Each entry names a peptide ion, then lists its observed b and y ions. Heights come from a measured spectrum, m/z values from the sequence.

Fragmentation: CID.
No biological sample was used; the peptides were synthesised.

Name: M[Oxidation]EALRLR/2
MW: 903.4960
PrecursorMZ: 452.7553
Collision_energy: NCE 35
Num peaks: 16
175.1190 19 y1
277.0853 7 b2
279.1977 1 y4^2
288.2030 12 y2
309.1574 1 b5^2
314.7163 100 y5^2
348.1224 8 b3
365.6995 1 b6^2
379.2376 5 y6^2
444.3041 55 y3
461.2065 1 b4
557.3882 5 y4
617.3076 8 b5
628.4253 6 y5
730.3916 21 b6
757.4679 4 y6

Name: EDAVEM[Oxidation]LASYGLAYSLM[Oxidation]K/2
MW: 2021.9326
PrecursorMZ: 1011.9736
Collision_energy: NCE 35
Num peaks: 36
294.1482 3 y2
316.1139 2 b3
407.2323 7 y3
415.1823 3 b4
494.2643 46 y4
531.2704 2 y9^2
544.2249 3 b5
610.3050 1 y11^2
657.3276 40 y5
691.2603 5 b6
728.3647 45 y6
740.3647 8 y13^2
804.3444 18 b7
841.4488 14 y7
854.4202 2 y15^2
875.3815 28 b8
889.9388 7 y16^2
898.4703 100 y8
947.4523 5 y17^2
962.4135 16 b9
1061.5336 43 y9
1125.4769 14 b10
1148.5657 89 y10
1182.4983 6 b11
1219.6028 48 y11
1295.5824 14 b12
1332.6868 18 y12
1366.6195 15 b13
1479.7222 12 y13
1529.6829 20 b14
1608.7648 13 y14
1616.7148 3 b15
1707.8333 1 y15
1729.7990 1 b16
1778.8704 1 y16
1876.8344 2 b17

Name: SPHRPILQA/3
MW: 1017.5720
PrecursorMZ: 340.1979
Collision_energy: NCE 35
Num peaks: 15
185.0921 9 b2
218.1135 1 y2
288.1561 2 b5^2
322.1510 32 b3
331.1976 42 y3
344.6981 4 b6^2
349.2214 1 y6^2
401.2401 54 b7^2
417.7509 45 y7^2
444.2816 4 y4
465.2694 100 b8^2
466.2773 46 y8^2
478.2521 1 b4
541.3344 1 y5
688.3889 1 b6

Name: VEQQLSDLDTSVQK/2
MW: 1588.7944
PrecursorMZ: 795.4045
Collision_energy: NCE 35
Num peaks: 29
229.1183 1 b2
275.1714 6 y2
357.1768 7 b3
374.2398 6 y3
453.2324 2 y8^2
461.2718 17 y4
485.2354 7 b4
496.7484 1 y9^2
553.2904 2 y10^2
562.3195 19 y5
598.3195 35 b5
617.3197 2 y11^2
677.3464 33 y6
681.3490 35 y12^2
685.3515 10 b6
745.8703 4 y13^2
790.4305 2 y7
800.3785 2 b7
905.4575 30 y8
913.4625 17 b8
992.4895 100 y9
1028.4895 11 b9
1105.5735 31 y10
1129.5371 11 b10
1216.5692 8 b11
1233.6321 15 y11
1315.6376 7 b12
1361.6907 3 y12
1443.6962 6 b13